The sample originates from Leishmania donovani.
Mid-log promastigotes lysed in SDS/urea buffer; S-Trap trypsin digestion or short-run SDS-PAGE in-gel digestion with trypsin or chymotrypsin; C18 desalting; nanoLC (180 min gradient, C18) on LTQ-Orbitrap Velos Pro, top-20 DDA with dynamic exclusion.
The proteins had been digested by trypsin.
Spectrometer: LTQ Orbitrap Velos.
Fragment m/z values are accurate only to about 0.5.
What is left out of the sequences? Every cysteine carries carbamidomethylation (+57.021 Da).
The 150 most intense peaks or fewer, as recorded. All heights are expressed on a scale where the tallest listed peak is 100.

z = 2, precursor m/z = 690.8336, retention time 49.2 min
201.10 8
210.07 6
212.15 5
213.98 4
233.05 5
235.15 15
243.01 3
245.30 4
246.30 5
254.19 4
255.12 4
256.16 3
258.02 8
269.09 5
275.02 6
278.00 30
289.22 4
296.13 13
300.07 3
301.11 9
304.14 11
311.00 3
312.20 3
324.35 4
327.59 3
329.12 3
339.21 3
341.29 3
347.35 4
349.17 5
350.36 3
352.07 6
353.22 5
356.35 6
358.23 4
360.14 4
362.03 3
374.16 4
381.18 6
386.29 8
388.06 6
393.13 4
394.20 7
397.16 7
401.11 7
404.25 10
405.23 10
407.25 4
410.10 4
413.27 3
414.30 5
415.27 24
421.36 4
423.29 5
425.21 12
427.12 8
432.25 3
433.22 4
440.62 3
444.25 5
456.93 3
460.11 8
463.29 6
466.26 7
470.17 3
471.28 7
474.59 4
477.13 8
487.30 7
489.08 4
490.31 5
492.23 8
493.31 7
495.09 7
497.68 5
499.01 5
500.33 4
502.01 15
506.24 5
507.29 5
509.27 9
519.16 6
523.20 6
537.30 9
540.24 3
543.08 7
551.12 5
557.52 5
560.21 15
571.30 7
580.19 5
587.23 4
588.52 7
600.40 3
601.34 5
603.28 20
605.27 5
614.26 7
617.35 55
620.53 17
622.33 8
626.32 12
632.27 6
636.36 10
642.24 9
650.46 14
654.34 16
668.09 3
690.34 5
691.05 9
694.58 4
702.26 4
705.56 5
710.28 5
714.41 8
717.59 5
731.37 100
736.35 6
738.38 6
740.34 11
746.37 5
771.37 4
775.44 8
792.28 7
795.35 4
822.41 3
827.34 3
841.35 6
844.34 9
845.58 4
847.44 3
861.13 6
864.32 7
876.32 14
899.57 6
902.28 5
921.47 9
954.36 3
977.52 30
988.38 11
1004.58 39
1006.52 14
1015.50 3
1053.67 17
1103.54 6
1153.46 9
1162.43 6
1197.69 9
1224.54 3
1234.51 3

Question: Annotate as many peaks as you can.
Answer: y3+ at 404.25 | y4+ at 560.21 | y5+ at 617.35 | y6+ at 731.37 | y7+ at 844.34 | y8+ at 1004.58 | y9+ at 1103.54 | b3+ at 278.00 | b5+ at 537.30 | b6+ at 650.46 | b9+ at 977.52 | b11+ at 1234.51 | y2-H2O+ at 289.22 | y6-NH3+ at 714.41 | b7-H2O+ at 746.37 | a5+ at 509.27 | a6+ at 622.33

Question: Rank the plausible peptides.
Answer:
1. GGYVCINGRPCK, 0.99